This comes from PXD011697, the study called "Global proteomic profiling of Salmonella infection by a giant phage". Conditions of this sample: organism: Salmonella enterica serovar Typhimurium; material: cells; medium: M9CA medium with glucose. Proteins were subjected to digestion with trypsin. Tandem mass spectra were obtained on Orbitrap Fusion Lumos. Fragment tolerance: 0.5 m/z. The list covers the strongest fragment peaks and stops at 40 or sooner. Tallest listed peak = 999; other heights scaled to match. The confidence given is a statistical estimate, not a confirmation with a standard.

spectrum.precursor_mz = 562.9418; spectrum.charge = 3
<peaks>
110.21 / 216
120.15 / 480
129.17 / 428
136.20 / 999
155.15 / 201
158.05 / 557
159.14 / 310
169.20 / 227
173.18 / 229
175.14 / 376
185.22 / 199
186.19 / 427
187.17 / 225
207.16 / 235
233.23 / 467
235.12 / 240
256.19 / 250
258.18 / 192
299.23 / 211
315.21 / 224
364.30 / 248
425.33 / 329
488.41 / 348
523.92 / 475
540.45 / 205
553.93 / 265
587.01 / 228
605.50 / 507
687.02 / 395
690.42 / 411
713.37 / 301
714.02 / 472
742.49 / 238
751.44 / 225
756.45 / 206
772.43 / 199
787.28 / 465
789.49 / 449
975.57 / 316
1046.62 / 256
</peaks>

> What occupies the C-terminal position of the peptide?
R = arginine.

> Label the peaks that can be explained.
  175.14 y(1) +R
  425.33 y(3) +HL
  690.42 y(5) +QH
  789.49 y(6) +V
  975.57 y(7) +W
  488.41 y(7)++
  1046.62 y(8) +A
  523.92 y(8)++
  605.50 y(9)++ +Y
  687.02 y(10)++ +Y
  751.44 y(11)++ +E
  787.28 y(12)++ +A
  186.19 b(2) +NA
  315.21 b(3) +E
  772.43 y(6)-NH3
  742.49 y(11)-H2O++
  169.20 b(2)-NH3
  158.05 a(2)
  110.21 immonium H
  136.20 immonium Y
  159.14 immonium W

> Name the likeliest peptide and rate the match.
{"NAEYYAWVQHHLR": "almost certain"}

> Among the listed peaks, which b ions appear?
b2 and b3.

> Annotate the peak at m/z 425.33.
m/z 425.33 is labelled y(3), which refers to the last 3 residues (HLR), charge 1+.

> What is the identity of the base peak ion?
The identity of the m/z 136.20 peak is immonium Y: the immonium ion of tyrosine.